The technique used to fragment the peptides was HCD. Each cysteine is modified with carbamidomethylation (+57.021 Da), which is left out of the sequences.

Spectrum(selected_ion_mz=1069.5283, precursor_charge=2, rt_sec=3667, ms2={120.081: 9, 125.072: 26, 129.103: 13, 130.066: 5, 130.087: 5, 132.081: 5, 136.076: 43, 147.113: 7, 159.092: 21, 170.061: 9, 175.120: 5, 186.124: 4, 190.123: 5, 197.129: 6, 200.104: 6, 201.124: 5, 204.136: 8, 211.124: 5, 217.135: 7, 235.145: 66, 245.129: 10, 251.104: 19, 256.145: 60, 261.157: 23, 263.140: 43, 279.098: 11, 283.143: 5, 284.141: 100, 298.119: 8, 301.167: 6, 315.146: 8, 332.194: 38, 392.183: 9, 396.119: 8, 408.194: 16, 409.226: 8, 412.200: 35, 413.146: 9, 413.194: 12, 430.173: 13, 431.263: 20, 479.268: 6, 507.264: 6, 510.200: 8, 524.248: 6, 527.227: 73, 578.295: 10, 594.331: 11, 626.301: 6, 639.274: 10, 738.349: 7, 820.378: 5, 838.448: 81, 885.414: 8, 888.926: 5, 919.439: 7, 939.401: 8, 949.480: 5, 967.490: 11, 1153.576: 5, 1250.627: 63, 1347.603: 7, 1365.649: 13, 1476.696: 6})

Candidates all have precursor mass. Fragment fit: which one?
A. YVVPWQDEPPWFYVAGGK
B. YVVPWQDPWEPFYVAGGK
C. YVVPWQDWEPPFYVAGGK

(B)
Per candidate, the matched b and y ions number 10 for A, 13 for B and 11 for C.

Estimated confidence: 99%
Labelled peaks:
* 147.113 = y1
* 204.136 = y2
* 261.157 = y3
* 332.194 = y4
* 431.263 = y5
* 594.331 = y6
* 838.448 = y8
* 967.490 = y9
* 1153.576 = y10
* 1250.627 = y11
* 1365.649 = y12
* 888.926 = y15(2+)
* 263.140 = b2
* 129.103 = y1-H2O
* 130.087 = y1-NH3
* 186.124 = y2-H2O
* 949.480 = y9-H2O
* 1476.696 = y13-NH3
* 738.349 = y13-H2O(2+)
* 245.129 = b2-H2O
* 235.145 = a2
* 197.129 = int(VP)
* 256.145 = int(PW-CO)
* 284.141 = int(PW)
* 315.146 = int(WQ)
* 408.194 = int(PFY)
* 412.200 = int(PWQ)
* 430.173 = int(WQD)
* 507.264 = int(PFYV)
* 527.227 = int(PWQD)
* 578.295 = int(PFYVA)
* 120.081 = imm(F)
* 136.076 = imm(Y)
* 159.092 = imm(W)